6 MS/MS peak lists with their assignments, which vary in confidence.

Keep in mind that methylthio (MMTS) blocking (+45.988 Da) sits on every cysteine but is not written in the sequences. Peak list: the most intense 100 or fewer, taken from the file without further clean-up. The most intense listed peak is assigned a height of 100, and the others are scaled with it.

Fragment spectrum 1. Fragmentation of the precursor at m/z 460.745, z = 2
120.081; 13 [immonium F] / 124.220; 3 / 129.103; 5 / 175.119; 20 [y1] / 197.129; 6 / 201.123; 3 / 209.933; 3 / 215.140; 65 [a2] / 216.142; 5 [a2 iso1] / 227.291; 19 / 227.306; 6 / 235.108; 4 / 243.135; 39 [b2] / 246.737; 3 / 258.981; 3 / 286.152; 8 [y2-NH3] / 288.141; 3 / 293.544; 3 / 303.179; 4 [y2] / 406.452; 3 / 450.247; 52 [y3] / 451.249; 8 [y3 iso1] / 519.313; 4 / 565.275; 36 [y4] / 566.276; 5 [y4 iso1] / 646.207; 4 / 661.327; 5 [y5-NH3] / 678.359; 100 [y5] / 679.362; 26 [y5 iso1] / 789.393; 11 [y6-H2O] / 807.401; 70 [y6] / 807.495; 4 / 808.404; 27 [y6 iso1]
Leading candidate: IELDFQR
ID confidence: weak
Also possible: IEIDFQR, weak

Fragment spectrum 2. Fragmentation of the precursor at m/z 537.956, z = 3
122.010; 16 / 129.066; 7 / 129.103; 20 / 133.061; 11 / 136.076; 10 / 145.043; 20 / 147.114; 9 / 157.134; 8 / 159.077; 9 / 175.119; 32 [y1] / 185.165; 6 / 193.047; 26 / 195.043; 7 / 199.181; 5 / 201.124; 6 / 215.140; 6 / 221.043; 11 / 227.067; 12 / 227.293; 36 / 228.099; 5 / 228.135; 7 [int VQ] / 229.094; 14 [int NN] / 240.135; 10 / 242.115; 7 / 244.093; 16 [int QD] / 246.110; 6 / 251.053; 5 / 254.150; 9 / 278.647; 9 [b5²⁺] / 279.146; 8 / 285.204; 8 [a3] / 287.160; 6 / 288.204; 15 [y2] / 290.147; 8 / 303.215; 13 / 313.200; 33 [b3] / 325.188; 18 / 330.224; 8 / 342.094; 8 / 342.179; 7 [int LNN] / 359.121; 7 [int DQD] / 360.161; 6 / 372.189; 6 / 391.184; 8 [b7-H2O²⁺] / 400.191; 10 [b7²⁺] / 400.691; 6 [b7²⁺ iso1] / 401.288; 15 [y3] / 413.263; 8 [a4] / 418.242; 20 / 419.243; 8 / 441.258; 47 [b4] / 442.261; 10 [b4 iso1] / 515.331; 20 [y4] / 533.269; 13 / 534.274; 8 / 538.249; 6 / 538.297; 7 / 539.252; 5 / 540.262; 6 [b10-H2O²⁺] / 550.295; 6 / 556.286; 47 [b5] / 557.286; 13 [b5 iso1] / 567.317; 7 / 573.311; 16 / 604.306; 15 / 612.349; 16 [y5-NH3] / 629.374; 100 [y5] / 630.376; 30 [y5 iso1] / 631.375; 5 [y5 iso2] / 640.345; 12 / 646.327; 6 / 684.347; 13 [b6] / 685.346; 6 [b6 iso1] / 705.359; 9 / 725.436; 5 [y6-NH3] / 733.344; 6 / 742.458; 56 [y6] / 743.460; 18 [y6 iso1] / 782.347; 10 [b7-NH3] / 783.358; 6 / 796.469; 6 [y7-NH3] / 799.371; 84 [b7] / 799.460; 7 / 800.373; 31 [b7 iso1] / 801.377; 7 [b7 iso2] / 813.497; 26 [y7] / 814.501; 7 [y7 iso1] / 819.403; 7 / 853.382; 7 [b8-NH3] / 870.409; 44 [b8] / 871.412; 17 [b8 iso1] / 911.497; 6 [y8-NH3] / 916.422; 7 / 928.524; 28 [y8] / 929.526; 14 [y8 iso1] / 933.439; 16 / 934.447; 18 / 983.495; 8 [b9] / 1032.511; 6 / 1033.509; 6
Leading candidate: RGVQDQDALNNLIR
ID confidence: very strong
Also possible: none in contention
Chemical formula: C66H114N24O23
Backbone bonds with an ion: 11 of 13
Residues whose order the peaks leave open: R1-V3

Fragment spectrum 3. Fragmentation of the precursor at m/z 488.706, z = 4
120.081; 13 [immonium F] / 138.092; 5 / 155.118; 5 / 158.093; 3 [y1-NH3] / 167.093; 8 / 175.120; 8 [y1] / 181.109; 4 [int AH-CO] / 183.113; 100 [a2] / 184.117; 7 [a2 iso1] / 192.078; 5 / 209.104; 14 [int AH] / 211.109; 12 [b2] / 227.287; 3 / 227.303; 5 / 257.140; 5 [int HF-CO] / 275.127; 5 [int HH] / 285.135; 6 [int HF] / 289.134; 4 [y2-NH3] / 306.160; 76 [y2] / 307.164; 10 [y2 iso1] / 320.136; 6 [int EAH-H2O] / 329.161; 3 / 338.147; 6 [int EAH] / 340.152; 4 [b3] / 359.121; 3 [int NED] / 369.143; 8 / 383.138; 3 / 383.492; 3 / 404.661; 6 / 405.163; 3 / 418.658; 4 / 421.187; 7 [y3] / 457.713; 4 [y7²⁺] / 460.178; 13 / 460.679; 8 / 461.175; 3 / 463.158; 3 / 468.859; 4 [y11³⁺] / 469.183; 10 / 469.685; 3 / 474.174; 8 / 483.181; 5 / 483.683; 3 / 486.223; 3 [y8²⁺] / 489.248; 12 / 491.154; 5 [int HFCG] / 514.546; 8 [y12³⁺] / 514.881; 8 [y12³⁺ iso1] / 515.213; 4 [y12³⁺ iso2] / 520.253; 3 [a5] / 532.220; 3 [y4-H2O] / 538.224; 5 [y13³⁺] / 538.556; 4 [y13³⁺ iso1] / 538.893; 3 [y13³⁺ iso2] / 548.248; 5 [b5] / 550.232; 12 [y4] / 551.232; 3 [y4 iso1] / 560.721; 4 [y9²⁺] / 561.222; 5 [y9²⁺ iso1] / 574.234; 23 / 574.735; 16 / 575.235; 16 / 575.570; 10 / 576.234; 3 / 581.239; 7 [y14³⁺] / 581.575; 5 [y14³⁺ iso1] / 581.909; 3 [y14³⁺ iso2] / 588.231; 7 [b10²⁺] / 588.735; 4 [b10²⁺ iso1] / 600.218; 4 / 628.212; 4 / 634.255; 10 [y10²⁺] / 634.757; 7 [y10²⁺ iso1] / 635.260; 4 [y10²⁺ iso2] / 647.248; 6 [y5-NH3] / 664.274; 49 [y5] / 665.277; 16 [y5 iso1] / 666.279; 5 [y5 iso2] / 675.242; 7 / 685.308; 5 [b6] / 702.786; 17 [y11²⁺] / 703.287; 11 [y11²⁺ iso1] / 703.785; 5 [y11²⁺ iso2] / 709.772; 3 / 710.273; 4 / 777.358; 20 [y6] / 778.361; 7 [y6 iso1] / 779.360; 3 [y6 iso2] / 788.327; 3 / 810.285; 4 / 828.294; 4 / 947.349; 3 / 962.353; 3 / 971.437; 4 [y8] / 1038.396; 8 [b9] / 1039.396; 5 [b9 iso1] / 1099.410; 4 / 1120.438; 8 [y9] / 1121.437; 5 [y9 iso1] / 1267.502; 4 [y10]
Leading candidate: [Gln->pyro-Glu]-QVEAHHFCGHINEDMR
ID confidence: very strong
Also possible: none in contention
Chemical formula: C81H118N26O25S3
Backbone bonds with an ion: 14 of 15
Residues whose order the peaks leave open: Q1-V2

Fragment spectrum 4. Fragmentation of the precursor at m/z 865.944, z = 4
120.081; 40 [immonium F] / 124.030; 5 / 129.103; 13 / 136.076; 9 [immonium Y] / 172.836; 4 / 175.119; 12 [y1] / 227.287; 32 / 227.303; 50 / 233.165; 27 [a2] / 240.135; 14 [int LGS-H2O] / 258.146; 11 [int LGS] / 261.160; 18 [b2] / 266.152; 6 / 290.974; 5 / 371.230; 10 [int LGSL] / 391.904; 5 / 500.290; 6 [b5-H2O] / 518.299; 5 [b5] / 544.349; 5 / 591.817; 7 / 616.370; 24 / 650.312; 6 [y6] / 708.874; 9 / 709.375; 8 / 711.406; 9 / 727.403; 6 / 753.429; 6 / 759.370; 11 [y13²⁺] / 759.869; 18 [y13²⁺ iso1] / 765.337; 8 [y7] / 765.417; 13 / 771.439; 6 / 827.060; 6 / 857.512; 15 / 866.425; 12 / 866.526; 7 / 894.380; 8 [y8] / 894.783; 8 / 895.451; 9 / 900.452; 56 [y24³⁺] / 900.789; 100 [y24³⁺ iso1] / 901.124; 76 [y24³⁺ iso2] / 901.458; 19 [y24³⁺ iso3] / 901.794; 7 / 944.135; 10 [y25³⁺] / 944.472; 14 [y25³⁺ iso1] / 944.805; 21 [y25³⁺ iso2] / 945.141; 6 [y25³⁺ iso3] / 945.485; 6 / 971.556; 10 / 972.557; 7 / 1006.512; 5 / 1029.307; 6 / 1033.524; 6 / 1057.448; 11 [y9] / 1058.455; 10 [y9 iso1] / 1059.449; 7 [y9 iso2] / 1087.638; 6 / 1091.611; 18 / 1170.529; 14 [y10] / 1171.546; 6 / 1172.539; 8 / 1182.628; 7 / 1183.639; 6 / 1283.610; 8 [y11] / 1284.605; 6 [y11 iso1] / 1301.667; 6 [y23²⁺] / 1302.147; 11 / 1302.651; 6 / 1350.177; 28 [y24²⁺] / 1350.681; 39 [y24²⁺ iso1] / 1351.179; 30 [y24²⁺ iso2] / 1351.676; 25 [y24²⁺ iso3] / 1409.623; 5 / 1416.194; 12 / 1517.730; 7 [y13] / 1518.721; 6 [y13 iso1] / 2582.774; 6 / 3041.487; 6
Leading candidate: FLGSLLMPPSTVRPGYQVPHLLYEDSVSSDR
ID confidence: strong
Also possible: none in contention
Chemical formula: C156H242N40O47S
Backbone bonds with an ion: 13 of 30
Residues whose order the peaks leave open: F1-L2, G3-L5, P9-V18, P19-H20, S26-D30

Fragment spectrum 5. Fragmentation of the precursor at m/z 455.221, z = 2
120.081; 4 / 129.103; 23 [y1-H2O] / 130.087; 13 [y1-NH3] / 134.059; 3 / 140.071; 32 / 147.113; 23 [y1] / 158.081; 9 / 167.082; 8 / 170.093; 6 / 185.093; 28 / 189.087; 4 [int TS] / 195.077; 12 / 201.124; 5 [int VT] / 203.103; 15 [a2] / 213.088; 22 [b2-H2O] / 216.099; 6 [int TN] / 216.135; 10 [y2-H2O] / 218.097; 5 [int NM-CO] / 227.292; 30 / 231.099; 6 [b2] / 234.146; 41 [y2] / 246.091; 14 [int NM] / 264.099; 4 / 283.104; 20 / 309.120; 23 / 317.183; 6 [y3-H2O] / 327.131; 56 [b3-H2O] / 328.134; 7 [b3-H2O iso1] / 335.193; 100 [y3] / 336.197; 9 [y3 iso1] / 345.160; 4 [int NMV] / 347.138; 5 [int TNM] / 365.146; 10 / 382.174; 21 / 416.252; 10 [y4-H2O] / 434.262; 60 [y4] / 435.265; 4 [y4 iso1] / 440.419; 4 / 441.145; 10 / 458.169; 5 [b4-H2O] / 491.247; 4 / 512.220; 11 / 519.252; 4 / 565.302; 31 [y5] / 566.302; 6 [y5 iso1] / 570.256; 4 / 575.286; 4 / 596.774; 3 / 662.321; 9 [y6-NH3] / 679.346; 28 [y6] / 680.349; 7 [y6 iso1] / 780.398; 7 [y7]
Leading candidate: ETNMVTSK
ID confidence: very strong
Also possible: none in contention
Chemical formula: C36H64N10O15S
Backbone bonds with an ion: 7 of 7
Residues whose order the peaks leave open: none

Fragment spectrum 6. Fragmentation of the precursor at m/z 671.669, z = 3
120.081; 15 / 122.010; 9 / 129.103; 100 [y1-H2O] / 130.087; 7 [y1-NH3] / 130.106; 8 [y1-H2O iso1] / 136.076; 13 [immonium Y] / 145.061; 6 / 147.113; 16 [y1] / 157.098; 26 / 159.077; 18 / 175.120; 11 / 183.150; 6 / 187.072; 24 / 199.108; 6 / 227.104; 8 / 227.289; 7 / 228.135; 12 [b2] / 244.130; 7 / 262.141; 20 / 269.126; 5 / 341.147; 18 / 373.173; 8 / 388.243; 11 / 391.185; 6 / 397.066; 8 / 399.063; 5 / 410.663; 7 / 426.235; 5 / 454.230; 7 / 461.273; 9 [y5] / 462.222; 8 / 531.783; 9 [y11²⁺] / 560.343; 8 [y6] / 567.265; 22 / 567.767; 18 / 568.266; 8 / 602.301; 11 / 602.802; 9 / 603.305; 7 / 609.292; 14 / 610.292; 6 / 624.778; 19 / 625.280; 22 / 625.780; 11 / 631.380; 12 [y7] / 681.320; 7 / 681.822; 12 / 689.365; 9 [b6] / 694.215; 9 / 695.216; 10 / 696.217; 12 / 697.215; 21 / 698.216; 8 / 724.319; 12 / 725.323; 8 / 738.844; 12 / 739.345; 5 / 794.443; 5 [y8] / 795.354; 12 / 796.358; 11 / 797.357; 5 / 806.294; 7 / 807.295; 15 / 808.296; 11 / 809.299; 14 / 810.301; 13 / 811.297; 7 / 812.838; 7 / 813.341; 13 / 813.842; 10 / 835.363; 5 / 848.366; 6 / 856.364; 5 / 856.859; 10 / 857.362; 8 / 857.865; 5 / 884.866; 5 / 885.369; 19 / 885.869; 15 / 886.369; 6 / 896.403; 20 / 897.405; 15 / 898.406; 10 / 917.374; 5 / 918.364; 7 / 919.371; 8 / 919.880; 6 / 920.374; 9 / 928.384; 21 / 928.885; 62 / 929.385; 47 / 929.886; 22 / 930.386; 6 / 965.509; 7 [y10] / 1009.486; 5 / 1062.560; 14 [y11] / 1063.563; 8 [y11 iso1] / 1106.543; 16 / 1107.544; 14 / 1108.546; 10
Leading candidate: VQIANYLCPGNYAVSGGLK
ID confidence: strong
Also possible: none in contention
Chemical formula: C89H141N23O26S2
Backbone bonds with an ion: 9 of 18
Residues whose order the peaks leave open: V1-Q2, I3-Y6, L7-C8, G10-N11, S15-L18

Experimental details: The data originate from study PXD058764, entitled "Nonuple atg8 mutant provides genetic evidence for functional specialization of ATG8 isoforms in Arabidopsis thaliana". Sample source (organism): Arabidopsis thaliana. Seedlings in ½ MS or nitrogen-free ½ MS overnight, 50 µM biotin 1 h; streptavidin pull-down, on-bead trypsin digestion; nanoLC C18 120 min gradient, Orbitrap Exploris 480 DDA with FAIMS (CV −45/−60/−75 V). Sample details: strain: Col-0; material: seedlings, 7-day-old; extract: streptavidin pull-down of biotinylated proteins, on-bead trypsin digest. The protein sample was treated with trypsin for digestion. Instrument = Orbitrap Exploris 480; fragmentation = HCD.